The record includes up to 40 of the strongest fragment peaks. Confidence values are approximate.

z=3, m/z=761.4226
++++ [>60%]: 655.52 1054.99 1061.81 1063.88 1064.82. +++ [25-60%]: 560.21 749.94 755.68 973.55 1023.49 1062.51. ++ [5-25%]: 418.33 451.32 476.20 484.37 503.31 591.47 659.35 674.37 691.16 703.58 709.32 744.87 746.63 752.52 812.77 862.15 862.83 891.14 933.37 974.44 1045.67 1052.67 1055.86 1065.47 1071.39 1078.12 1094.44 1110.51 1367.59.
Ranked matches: {"[+304.2071]-LQQLGEAHQAETEVLRR": "near certain, 99%"}
Mods: a TMTpro tag on the N-terminus; Chemical formula: C91[13C]7H165N29[15N]2O31; Precursor mass error: -0.2 ppm; Protein: Nuclear mitotic apparatus protein 1 (NUMA1, Q14980); Residues: 771-787
Annotated peaks: [(933.37, "y16(2+)"), (418.33, "b1"), (674.37, "b3"), (591.47, "b8(2+)"), (691.16, "b10(2+)"), (1054.99, "b16(2+)"), (703.58, "b16(3+)"), (746.63, "b11-H2O(2+)"), (1045.67, "b16-H2O(2+)"), (655.52, "y11(2+) or b9(2+)"), (973.55, "y8 or b6")]

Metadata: Organism(s): Homo sapiens. Digestion enzyme: trypsin. MS/MS on Orbitrap Fusion Lumos, fragmentation by CID. Fragment tolerance: 0.5 m/z.